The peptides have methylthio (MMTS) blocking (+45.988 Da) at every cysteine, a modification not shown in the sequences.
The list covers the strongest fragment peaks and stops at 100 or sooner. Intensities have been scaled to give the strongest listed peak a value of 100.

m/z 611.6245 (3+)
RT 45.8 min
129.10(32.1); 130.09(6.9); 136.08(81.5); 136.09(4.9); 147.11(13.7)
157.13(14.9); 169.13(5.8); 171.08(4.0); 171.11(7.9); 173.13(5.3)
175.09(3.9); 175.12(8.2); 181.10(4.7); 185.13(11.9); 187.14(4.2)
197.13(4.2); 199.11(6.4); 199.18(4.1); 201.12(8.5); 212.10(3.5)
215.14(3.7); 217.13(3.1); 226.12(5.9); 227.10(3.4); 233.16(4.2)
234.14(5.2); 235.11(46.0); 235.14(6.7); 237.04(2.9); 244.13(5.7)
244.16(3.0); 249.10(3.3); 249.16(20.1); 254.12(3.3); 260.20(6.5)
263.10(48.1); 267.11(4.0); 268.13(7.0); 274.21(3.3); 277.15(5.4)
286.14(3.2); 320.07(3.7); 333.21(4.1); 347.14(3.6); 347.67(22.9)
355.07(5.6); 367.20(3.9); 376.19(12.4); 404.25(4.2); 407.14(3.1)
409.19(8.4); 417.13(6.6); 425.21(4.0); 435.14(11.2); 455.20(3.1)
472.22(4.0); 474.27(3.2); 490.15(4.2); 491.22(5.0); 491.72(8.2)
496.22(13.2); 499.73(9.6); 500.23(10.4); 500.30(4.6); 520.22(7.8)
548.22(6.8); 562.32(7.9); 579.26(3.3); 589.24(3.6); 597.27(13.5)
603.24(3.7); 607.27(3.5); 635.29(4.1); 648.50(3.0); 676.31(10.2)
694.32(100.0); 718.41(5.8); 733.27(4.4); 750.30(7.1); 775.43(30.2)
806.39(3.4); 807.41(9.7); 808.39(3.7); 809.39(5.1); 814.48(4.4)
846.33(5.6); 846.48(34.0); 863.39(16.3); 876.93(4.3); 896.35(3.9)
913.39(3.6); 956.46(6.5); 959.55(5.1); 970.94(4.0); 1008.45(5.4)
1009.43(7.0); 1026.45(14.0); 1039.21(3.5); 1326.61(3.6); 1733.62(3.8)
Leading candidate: LYDKDGNGYIPTSCLK
Chance of being right: 99%
Mods: only the fixed ones
Elemental formula: C80H125N19O26S2
Calculated monoisotopic mass: 1831.8485 Da
Bond coverage: 9 of 15
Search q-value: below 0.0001
Protein: Troponin C-like (LOC103516874, A0A3Q0J911)
Taxon: Diaphorina citri
Observed mass: 1831.852 Da
Stretches of unproven order: L1-Y2, D3-G8
Labelled peaks:
mz,ion
129.10,y1-18
130.09,y1-17
136.08,immonium Y
147.11,y1
249.16,a2
260.20,y2
277.15,b2
347.67,y6^2
409.19,y3
435.14,int PTSC
496.22,y4
548.22,int PTSCL
579.26,y5-18
597.27,y5
676.31,y6-18
694.32,y6
807.41,y7
863.39,b8
1008.45,b9-18
1026.45,b9

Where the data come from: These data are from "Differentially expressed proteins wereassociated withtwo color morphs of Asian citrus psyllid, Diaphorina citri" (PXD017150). The biological source of the sample is Diaphorina citri. The study compares protein profiles of blue and non-blue (gray and yellow) color morphs of the Asian citrus psyllid, which differ in flight capacity and in how efficiently they transmit the Huanglongbing-associated bacterium. It also asks how infection with that bacterium changes the abundance of immunity-related proteins in each morph. The protein sample was treated with trypsin for digestion. Spectra were acquired on Q Exactive.